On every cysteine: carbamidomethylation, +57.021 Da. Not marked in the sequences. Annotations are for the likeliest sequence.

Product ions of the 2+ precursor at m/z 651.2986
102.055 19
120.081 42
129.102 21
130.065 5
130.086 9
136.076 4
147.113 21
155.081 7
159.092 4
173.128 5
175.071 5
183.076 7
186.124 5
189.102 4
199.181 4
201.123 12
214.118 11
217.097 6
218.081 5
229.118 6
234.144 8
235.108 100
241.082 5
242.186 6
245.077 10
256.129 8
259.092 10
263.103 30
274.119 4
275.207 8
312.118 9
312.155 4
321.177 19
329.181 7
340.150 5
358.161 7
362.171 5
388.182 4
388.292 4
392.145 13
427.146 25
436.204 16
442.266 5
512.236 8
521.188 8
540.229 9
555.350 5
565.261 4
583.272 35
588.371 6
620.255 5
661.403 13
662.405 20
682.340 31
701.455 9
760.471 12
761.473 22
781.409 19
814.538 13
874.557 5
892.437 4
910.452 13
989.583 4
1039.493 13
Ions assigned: 147.11 is y1 +K, 234.14 is y2 +S, 321.18 is y3 +S, 436.20 is y4 +D, 583.27 is y5 +F, 682.34 is y6 +V, 781.41 is y7 +V, 910.45 is y8 +E, 1039.49 is y9 +E, 263.10 is b2 +N[Deamidated]F, 392.15 is b3 +E, 521.19 is b4 +E, 620.26 is b5 +V, 129.10 is y1-H2O, 130.09 is y1-NH3, 565.26 is y5-H2O, 892.44 is y8-H2O, 235.11 is a2, 175.07 is internal-SS, 201.12 is internal-EV-CO, 229.12 is internal-EV, 241.08 is internal-EE-H2O, 259.09 is internal-EE, 340.15 is internal-EEV-H2O, 358.16 is internal-EEV, 362.17 is internal-VFD, 102.06 is Imm-E, 120.08 is Imm-F
Leading candidate: N[Deamidated]FEEVVFDSSK
Conf.: firm
Molecular formula: C58H84N12O22; Precursor mass error: +0.3 ppm; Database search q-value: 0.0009; Order not fixed by the main ion series: N1-F2

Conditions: The sample material stems from Dicentrarchus labrax. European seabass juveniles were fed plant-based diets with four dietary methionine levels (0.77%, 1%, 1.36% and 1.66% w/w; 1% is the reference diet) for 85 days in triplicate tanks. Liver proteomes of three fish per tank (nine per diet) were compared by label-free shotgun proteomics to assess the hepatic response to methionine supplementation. Proteins were proteolysed with trypsin. The experiment used Q Exactive as its mass spectrometer.